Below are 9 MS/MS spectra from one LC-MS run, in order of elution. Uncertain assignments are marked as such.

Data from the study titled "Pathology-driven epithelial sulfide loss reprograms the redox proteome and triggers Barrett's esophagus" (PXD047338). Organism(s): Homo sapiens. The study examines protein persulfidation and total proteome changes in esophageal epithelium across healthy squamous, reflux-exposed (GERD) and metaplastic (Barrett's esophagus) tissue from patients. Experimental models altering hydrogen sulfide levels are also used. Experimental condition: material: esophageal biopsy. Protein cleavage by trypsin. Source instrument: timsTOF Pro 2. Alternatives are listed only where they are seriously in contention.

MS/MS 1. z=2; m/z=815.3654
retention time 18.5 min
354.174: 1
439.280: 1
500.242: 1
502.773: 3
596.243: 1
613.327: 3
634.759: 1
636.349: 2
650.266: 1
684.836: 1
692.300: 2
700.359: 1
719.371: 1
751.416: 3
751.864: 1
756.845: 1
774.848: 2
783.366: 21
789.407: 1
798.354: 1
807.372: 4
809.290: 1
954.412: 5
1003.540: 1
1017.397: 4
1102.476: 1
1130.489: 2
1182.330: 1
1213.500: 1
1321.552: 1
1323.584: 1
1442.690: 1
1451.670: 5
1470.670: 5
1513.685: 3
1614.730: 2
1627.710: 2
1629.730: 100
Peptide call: NKEQLSDM(ox)MM(diox)INK
Posterior probability: 15%
Next best: NKEQLSDM(ox)M(diox)MINK, probability 15%; NKEQLSDMM(diox)M(ox)INK, probability 10%
Positional isomers that this scan does not fully resolve.
Fragment ions (best match):
mz,ion
1017.397,y8
1130.489,y9
500.242,b4
613.327,b5
700.359,b6
1323.584,y11-CH4SO
1451.670,y12-CH4SO
354.174,b3-H2O
798.354,b7-NH3
783.366,precursor-CH4SO++

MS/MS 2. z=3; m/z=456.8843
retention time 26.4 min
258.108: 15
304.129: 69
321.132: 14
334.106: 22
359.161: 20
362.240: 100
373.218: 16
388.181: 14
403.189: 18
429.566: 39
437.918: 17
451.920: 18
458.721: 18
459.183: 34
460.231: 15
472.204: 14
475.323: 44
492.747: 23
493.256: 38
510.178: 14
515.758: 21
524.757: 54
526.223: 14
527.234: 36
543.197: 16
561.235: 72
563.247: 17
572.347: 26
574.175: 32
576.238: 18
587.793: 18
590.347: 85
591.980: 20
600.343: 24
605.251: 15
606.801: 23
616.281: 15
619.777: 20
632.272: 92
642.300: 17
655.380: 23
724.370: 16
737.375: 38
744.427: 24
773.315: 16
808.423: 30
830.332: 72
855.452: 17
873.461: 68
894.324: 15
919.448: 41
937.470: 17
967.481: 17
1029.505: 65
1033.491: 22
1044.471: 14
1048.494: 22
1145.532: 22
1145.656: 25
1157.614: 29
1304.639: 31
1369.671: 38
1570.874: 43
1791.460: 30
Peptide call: SAYQE(-h2o)AM(ox)DISKK
Posterior probability: 50%
Next best: S(-h2o)AYQEAM(ox)DISKK, probability 35%
Positional isomers that this scan does not fully resolve.
Fragment ions (best match):
mz,ion
362.240,y3
475.323,y4
590.347,y5
737.375,y6
808.423,y7
919.448,y8
460.231,y8++
561.235,b5
632.272,b6
894.324,b8
572.347,y5-H2O
744.427,y7-CH4SO
855.452,y8-CH4SO
1029.505,y9-H2O
304.129,b3-H2O
830.332,b8-CH4SO
334.106,int(AM(ox)D)

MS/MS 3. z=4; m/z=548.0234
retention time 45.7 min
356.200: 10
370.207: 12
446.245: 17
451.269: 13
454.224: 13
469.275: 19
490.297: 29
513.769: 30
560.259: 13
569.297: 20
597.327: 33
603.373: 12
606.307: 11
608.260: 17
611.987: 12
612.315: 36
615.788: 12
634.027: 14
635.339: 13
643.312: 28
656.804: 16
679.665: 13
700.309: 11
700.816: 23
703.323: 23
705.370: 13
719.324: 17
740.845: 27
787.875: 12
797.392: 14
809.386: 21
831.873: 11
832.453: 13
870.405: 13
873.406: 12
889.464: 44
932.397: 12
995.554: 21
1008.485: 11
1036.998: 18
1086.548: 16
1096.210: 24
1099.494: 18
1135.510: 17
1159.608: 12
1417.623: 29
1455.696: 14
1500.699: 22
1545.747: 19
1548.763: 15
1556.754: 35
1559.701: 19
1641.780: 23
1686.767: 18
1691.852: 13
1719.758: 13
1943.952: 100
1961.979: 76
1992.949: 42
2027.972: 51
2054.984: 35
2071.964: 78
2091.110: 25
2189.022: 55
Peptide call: VQQLQISVDQHGDNLKNTK with an aluminium ion in place of three protons (+23.958 Da); the site is not settled
Posterior probability: 40%
Fragment ions:
mz,ion
490.297,y4
603.373,y5
832.453,y7
889.464,y8
513.769,y9++
1961.979,y17
469.275,b4
597.327,b5
569.297,y10-NH3++
787.875,y14-H2O++
1943.952,y17-H2O
1036.998,y18-NH3++
451.269,b4-H2O
370.207,int(QQL)

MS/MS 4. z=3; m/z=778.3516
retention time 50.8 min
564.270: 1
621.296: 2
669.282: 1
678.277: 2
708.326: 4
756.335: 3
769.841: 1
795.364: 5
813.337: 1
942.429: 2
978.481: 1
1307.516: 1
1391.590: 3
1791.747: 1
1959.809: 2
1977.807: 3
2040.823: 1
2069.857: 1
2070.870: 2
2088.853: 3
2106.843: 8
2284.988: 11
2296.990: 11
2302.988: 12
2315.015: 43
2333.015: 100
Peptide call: unassigned

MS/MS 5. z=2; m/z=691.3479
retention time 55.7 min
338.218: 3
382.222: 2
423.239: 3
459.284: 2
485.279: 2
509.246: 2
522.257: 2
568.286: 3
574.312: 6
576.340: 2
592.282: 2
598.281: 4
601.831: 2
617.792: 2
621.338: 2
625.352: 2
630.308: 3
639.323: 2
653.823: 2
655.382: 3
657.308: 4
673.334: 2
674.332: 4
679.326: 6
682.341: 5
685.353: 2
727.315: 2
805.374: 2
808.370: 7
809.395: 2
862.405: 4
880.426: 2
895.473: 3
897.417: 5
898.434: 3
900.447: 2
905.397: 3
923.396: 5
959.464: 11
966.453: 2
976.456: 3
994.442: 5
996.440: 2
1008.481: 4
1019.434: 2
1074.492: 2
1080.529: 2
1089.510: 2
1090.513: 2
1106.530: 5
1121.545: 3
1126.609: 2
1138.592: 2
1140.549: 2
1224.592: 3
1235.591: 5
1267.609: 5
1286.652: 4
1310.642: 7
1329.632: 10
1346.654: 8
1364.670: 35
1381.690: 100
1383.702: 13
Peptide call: NKLEGLEDALQK + an aluminium ion in place of three protons (+23.958 Da) (site open)
Posterior probability: 90%
Fragment ions:
mz,ion
459.284,y4
574.312,y5
727.315,y6
897.417,y8
485.279,b4
655.382,b6
808.370,b7
923.396,b8
994.442,b9
1235.591,b11
1121.545,y10-H2O
338.218,b3-H2O
905.397,b8-H2O
1089.510,b10-H2O
1090.513,b10-NH3
682.341,precursor-H2O++

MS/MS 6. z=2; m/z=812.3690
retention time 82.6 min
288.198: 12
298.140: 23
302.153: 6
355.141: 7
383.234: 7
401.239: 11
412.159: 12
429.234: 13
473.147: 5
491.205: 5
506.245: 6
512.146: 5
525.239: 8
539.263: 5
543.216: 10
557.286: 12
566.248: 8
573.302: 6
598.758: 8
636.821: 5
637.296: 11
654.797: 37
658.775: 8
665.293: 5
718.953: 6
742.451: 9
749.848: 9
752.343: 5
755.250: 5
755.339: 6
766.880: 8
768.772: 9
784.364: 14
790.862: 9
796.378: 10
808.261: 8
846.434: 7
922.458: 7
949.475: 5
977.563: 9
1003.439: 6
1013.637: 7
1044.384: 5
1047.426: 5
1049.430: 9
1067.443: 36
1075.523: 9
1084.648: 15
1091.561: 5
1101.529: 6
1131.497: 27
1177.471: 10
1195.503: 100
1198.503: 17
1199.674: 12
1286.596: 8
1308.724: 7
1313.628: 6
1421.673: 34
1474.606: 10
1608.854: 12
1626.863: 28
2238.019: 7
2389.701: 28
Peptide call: DSLLQD(-h2o)GEFSM(ox)DLR
Posterior probability: 55%
Next best: DSLLQDGE(-h2o)FSM(ox)DLR, probability 35%
Positional isomers that this scan does not fully resolve.
Fragment ions (best match):
mz,ion
637.296,y5
784.364,y6
1067.443,y9
1195.503,y10
654.797,y11++
1421.673,y12
429.234,b4
557.286,b5
573.302,y5-CH4SO
1003.439,y9-CH4SO
1049.430,y9-H2O
1131.497,y10-CH4SO
298.140,b3-H2O
401.239,a4

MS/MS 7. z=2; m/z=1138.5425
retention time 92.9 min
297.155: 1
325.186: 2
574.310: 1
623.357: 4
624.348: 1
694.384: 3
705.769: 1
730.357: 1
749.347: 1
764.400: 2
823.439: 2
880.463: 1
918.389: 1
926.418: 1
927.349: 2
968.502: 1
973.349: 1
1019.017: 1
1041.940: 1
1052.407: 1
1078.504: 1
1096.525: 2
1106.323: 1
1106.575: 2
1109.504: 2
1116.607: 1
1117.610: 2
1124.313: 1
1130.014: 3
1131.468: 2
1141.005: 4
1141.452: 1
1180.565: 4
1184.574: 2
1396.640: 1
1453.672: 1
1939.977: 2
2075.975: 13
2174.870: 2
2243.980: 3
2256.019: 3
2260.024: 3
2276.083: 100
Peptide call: no peptide assigned

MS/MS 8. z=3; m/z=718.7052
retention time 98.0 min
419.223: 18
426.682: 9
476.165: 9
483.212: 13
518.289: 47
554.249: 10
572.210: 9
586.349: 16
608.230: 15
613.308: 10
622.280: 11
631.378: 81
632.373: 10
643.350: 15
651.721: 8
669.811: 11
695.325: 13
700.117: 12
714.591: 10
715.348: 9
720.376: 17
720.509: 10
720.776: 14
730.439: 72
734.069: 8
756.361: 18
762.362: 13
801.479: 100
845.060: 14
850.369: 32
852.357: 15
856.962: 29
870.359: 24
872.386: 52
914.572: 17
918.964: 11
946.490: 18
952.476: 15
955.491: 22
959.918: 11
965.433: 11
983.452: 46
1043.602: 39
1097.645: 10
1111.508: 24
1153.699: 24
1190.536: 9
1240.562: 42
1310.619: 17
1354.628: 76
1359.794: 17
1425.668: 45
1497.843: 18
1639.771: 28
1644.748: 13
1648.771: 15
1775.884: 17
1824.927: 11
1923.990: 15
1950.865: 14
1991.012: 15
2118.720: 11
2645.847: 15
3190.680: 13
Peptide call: YVNKDM(diox)SIQELAVLVSGQK
Posterior probability: 85%
Elemental formula: C93H156N24O32S
Mass error: -4.7 ppm
Cleavages seen: 11 of 18
Fragment ions:
mz,ion
419.223,y4
518.289,y5
631.378,y6
730.439,y7
801.479,y8
914.572,y9
1043.602,y10
586.349,y11++
946.490,y17++
1991.012,y18
870.359,b7
983.452,b8
1111.508,b9
1240.562,b10
762.362,b13++
852.357,b7-H2O
426.682,b7-H2O++
965.433,b8-H2O

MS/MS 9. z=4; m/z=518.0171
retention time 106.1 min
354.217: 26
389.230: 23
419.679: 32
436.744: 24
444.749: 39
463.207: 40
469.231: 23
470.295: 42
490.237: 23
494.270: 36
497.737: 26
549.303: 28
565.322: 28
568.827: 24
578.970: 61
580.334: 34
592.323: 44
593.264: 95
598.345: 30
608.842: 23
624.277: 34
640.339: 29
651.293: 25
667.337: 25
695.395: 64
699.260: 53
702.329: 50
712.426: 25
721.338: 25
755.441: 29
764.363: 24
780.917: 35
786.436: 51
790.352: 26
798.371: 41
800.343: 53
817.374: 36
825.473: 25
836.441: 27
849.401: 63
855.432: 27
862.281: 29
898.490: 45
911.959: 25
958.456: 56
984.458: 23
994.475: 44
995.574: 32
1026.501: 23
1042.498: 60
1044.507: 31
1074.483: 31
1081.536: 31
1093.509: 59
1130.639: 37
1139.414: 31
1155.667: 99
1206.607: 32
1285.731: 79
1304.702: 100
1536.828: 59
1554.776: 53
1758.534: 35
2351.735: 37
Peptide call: VFDEFKPLVEEPQNLIK with an aluminium ion in place of three protons (+23.958 Da) (unlocalised)
Posterior probability: 40%
Fragment ions:
mz,ion
712.426,y6
994.475,y8
497.737,y8++
1206.607,y10
911.959,y15++
470.295,y4-NH3
598.345,y5-NH3
695.395,y6-NH3
780.917,y13-H2O++